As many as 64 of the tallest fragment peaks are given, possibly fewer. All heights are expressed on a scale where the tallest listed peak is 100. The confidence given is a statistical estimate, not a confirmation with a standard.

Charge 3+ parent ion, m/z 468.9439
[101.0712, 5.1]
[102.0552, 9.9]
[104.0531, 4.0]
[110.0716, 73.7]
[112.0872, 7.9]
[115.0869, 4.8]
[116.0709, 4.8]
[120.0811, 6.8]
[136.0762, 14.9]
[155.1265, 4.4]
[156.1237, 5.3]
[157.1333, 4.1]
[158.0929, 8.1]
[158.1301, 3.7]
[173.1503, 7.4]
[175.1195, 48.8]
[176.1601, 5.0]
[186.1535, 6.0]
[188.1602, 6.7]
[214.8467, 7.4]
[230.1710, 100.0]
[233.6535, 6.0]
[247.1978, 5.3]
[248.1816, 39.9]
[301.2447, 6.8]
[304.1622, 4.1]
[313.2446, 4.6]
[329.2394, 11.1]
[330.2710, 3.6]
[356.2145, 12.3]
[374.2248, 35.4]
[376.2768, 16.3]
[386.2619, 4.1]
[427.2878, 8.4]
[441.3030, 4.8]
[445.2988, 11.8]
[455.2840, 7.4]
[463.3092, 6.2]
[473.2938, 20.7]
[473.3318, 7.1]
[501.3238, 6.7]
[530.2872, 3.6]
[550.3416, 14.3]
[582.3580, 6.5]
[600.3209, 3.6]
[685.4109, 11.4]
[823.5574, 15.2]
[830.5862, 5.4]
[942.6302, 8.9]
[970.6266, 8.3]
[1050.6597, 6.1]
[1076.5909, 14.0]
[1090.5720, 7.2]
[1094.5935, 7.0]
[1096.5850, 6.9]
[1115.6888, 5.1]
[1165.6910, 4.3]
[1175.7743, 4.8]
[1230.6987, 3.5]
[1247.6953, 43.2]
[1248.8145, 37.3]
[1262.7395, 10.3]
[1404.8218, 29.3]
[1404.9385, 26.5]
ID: (tmt)-VHK(tmt)FMER [firm, 99%]
Elemental formula: C58[13C]8H107N15[15N]2O14S | Calculated mass: 1403.8113 Da | Error: -1.0 ppm | Matched intensity: 43% | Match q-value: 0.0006 | Residues whose order the peaks leave open: none
Labelled peaks:
[101.0712, 5.1] n/a
[102.0552, 9.9] immonium E
[104.0531, 4.0] immonium M
[110.0716, 73.7] immonium H
[112.0872, 7.9] immonium R-NH3
[115.0869, 4.8] n/a
[116.0709, 4.8] n/a
[120.0811, 6.8] immonium F
[136.0762, 14.9] n/a
[155.1265, 4.4] n/a
[156.1237, 5.3] n/a
[157.1333, 4.1] n/a
[158.0929, 8.1] y1-NH3
[158.1301, 3.7] n/a
[173.1503, 7.4] n/a
[175.1195, 48.8] y1
[176.1601, 5.0] n/a
[186.1535, 6.0] n/a
[188.1602, 6.7] n/a
[214.8467, 7.4] n/a
[230.1710, 100.0] whole tag
[233.6535, 6.0] b2 2+
[247.1978, 5.3] n/a
[248.1816, 39.9] n/a
[301.2447, 6.8] a1
[304.1622, 4.1] y2
[313.2446, 4.6] n/a
[329.2394, 11.1] b1
[330.2710, 3.6] n/a
[356.2145, 12.3] n/a
[374.2248, 35.4] n/a
[376.2768, 16.3] n/a
[386.2619, 4.1] n/a
[427.2878, 8.4] n/a
[441.3030, 4.8] n/a
[445.2988, 11.8] n/a
[455.2840, 7.4] n/a
[463.3092, 6.2] n/a
[473.2938, 20.7] n/a
[473.3318, 7.1] n/a
[501.3238, 6.7] n/a
[530.2872, 3.6] y6-NH3 2+
[550.3416, 14.3] n/a
[582.3580, 6.5] n/a
[600.3209, 3.6] n/a
[685.4109, 11.4] n/a
[823.5574, 15.2] b3
[830.5862, 5.4] n/a
[942.6302, 8.9] a4
[970.6266, 8.3] b4
[1050.6597, 6.1] n/a
[1076.5909, 14.0] y6
[1090.5720, 7.2] n/a
[1094.5935, 7.0] n/a
[1096.5850, 6.9] n/a
[1115.6888, 5.1] n/a
[1165.6910, 4.3] n/a
[1175.7743, 4.8] n/a
[1230.6987, 3.5] n/a
[1247.6953, 43.2] n/a
[1248.8145, 37.3] n/a
[1262.7395, 10.3] n/a
[1404.8218, 29.3] p
[1404.9385, 26.5] n/a

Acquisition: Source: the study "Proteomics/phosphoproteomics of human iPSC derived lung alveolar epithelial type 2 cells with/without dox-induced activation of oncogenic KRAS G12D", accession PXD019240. Sample source (organism): Homo sapiens. Sample details: strain: iPSC line with NKX2-1 GFP and SFTPC tdTomato reporters; material: iPSC-derived alveolar epithelial type 2 cells; genotype: doxycycline-inducible KRAS G12D in AAVS1; extract: whole proteome; tmt mix: doxycycline vs vehicle. The protein sample was treated with trypsin for digestion. The measurements were made on Q Exactive HF-X. Peaks come from MaxQuant's processed lists, in which most multiply charged fragments are given as 1+.